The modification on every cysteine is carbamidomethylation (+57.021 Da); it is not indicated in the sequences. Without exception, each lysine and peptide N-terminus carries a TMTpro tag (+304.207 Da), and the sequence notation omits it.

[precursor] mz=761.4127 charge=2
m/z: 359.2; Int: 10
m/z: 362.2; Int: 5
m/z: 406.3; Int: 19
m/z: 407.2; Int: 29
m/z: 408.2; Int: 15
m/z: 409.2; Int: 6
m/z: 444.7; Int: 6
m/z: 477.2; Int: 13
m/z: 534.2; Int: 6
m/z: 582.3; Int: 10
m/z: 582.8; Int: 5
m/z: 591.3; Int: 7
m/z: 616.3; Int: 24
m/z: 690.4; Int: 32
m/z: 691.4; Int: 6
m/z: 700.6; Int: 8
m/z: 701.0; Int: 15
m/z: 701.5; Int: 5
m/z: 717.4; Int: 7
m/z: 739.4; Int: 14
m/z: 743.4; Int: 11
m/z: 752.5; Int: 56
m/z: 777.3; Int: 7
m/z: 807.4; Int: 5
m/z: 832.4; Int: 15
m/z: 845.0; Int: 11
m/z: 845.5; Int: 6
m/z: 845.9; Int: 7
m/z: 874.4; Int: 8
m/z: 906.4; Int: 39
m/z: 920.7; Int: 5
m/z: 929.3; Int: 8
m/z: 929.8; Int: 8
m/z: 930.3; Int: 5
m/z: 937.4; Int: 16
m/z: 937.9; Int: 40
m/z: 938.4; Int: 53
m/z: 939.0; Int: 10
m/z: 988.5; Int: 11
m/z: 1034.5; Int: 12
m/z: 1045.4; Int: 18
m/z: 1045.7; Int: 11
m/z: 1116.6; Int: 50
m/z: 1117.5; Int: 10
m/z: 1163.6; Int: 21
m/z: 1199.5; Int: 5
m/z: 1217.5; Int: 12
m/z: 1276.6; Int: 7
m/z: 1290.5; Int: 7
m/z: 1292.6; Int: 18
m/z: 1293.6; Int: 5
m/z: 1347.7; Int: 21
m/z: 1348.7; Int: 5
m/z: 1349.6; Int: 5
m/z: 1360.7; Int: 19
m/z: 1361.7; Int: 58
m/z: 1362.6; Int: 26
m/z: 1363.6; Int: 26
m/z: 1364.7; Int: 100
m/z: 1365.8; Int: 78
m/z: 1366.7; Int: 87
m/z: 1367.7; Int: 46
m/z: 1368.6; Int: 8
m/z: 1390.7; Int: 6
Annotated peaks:
359.2 → y(3)
616.3 → y(5)
832.4 → y(7)
988.5 → y(9)
1045.4 → y(10)
1116.6 → y(11)
406.3 → b(1)
477.2 → b(2)
534.2 → b(3)
591.3 → b(4)
690.4 → b(5)
777.3 → b(6)
906.4 → b(7)
1034.5 → b(8)
1163.6 → b(9)
1276.6 → b(10)
1347.7 → b(11)
752.5 → prec-H2O^2+
691.4 → b(5) 13C
1117.5 → y(11) 13C
1348.7 → b(11) 13C
Plausible peptides: {"TAGGVSEQELAR": "99%"}
Modified residues: only the fixed ones; Molecular formula: C57[13C]7H109N17[15N]2O23; Monoisotopic mass: 1520.8119 Da; Matched intensity: 32%; Cleavages seen: 11 of 11; Protein's organism: Streptomyces formicae; Measured neutral mass: 1520.811 Da; Order taken from the database: none

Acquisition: organism=Streptomyces formicae. Sample conditions: material: whole-cell biomass; medium: SFM agar; time: 5 days growth. Proteins were cut into peptides with trypsin. Mass spectrometer Orbitrap Eclipse, fragmentation CID. MS2 resolution: low (0.5 m/z tolerance).